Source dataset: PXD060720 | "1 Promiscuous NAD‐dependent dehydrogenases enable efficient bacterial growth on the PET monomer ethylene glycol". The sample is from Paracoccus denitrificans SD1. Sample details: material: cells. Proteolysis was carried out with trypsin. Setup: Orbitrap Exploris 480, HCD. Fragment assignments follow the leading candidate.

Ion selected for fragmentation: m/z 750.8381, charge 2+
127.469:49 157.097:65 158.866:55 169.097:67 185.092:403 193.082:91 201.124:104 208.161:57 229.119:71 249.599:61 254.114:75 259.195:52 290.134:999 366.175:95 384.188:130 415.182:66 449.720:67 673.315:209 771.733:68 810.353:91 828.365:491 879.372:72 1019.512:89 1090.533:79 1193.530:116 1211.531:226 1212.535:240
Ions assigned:
193.082	y2+ +SS
290.134	y3+ +P
673.315	y7+
828.365	b8+
810.353	b8-H2O+
1193.530	b12-H2O+
157.097	PS-CO internal
169.097	AP internal
185.092	PS internal
384.188	PASQ internal
Best match: HFGGEQTAPASQPSS [uncertain]
Observed mass: 1499.662 Da